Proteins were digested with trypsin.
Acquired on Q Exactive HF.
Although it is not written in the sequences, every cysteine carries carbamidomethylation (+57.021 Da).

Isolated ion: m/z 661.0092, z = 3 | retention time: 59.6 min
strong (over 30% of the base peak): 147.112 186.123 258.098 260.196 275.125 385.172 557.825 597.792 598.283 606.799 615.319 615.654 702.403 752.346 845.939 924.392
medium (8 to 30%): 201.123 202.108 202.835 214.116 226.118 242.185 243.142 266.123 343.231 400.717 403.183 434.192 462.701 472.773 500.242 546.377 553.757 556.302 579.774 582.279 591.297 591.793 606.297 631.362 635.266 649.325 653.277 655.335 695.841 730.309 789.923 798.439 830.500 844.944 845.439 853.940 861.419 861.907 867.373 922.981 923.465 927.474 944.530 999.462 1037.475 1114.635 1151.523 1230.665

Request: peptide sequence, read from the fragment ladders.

The precursor at m/z 661.0092 with charge 3+ has a neutral mass of 1980.006 Da.

y ions, from the C-terminus, starting at water plus a proton (19.018):
y1 147.112: +128.094 = K
y2 260.196: +113.084 = L/I
y? 631.362: +371.166 = a stretch of undetermined residues
y? 702.403: +71.041 = A
y? 830.500: +128.097 = K
y? 944.530: +114.030 = N
y? 1114.635: +170.105 = a mass that would fit A + V, or G + L/I
Between the last y ion and the whole peptide (MH+): 866.38 = a stretch of undetermined residues

b ions read from the N-terminal end; the starting point is a proton (1.007):
b2 275.125: +274.118 = a mass that would fit H + H
b3 403.183: +128.058 = Q
b5 653.277: +250.094 = a mass that would fit S + Y
b6 752.346: +99.069 = V
b7 867.373: +115.027 = D
b8 924.392: +57.019 = G
b9 1037.475: +113.083 = L/I
b10 1151.523: +114.048 = N

These singly charged ions give only part of the sequence: <gap 274.118>Q<gap 250.094>VDGLNKA<gap 371.166>LK. L = Leu or Ile.

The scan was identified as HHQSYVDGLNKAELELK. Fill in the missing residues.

274.118: HH, 274.118 by calculation
250.094: SY, 250.095 by calculation
371.166: ELE, 371.169 by calculation
Its calculated mass is 1980.006 Da, and the precursor gives 1980.006.

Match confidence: 99%
Peak identities:
- b2+, 275.125
- y2+, 260.196
- y1+, 147.112
- y6+, 702.403
- y10++, 557.825
- y16+++ iso1, 615.654
- b8+, 924.392
- b3-H2O+, 385.172
- y15-NH3++ iso1, 845.939
- b6+, 752.346
- y16+++, 615.319
- y8+, 944.530
- b9+, 1037.475
- b7+, 867.373
- b10+, 1151.523
- parent-NH3+++, 655.335
- b8++, 462.701
- y15-NH3++, 845.439
- y10+, 1114.635
- y5+, 631.362
- b5+, 653.277
- y7+, 830.500
- y15++, 853.940
- y8++, 472.773
- int. HQ, 266.123
- y15-H2O++, 844.944
- y14++, 789.923
- int. NK, 243.142
- b7++, 434.192
- y2-H2O+, 242.185
- b5-H2O+, 635.266
- b3+, 403.183
- b15++, 861.419